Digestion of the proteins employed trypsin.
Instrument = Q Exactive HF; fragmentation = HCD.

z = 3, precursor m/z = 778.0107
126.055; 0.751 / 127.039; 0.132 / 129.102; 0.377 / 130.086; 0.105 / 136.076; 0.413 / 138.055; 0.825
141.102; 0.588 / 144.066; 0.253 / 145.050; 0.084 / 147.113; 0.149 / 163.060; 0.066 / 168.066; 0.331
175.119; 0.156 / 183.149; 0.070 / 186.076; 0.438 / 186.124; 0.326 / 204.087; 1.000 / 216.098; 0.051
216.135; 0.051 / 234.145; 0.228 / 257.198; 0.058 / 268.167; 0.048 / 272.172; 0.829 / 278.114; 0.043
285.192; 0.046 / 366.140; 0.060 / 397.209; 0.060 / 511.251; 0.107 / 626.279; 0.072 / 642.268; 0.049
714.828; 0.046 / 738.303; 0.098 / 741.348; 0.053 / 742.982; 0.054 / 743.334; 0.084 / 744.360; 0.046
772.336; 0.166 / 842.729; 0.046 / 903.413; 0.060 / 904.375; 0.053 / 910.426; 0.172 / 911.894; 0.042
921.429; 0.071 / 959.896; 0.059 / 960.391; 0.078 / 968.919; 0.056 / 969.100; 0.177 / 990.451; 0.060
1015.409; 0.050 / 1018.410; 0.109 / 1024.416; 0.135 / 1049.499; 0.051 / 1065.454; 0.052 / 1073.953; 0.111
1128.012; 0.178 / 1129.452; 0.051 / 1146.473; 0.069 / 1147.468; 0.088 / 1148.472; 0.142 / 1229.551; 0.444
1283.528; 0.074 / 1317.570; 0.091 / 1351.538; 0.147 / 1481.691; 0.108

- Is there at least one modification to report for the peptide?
  Yes, the peptide carries carbamidomethylation on the N-terminus.

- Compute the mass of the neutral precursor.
  It comes to 2331.010 Da, via (m/z − 1.00728) × 3.

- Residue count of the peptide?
  18 amino acid residues.

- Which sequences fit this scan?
  (+57.02)-KVETNYEQHQNYDDNYSK
Estimated probability: 85%
Also possible: none in contention

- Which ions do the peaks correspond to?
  [(129.10, "y1-H2O"), (130.09, "y1-NH3"), (136.08, "imm Y"), (147.11, "y1"), (186.12, "b1"), (216.14, "y2-H2O"), (234.15, "y2"), (257.20, "a2"), (268.17, "b2-NH3"), (285.19, "b2"), (397.21, "y3"), (511.25, "y4"), (626.28, "y5"), (642.27, "y10^2"), (714.83, "b11^2"), (772.34, "prec-NH3^3"), (903.41, "b7-H2O"), (904.38, "y7"), (921.43, "b7"), (959.90, "y15^2"), (960.39, "y15^2+i"), (1015.41, "y16-H2O^2"), (1018.41, "y8"), (1024.42, "y16^2"), (1049.50, "b8"), (1073.95, "y17^2"), (1129.45, "y9-NH3"), (1146.47, "y9"), (1147.47, "y9+i"), (1283.53, "y10")]

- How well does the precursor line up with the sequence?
  The theoretical m/z is 778.0086, which gives an error of +2.7 ppm.

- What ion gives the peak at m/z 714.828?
  The peak at m/z 714.828 is b11^2: the first 11 residues (KVETNYEQHQN), charge 2+.

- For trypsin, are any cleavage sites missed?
  1 (after K1).

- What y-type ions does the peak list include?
  y1, y2, y3, y4, y5, y7, y8, y9, y10, y15, y16 and y17.